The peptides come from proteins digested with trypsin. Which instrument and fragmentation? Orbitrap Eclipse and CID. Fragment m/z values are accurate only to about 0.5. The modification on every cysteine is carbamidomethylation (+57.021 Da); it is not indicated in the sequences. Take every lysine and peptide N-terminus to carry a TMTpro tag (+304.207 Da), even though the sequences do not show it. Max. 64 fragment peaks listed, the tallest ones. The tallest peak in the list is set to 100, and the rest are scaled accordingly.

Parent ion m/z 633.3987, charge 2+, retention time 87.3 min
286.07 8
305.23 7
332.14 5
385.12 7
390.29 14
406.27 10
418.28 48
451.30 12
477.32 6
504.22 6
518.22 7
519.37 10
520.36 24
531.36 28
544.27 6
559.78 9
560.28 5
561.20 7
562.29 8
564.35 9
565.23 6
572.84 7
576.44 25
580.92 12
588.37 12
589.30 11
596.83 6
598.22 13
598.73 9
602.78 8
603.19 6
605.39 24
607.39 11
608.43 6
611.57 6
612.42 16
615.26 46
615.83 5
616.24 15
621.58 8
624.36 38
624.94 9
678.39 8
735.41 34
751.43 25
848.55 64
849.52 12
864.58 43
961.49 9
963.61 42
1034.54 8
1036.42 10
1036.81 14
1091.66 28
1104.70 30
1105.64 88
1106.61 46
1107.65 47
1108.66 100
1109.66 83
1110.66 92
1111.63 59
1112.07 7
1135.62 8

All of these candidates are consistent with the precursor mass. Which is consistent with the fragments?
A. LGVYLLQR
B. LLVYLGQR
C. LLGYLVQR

Option C. How many b and y ions does each candidate match? 4 for A, 6 for B and 10 for C.

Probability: 99%
Fragment annotation:
- y5, 678.39
- y6, 735.41
- y7, 848.55
- b1, 418.28
- b2, 531.36
- b3, 588.37
- b4, 751.43
- b5, 864.58
- b6, 963.61
- b7, 1091.66
- y2-NH3, 286.07
- y3-NH3, 385.12
- a1, 390.29
- a3, 560.28
- p-H2O²⁺, 624.36
- y7+i, 849.52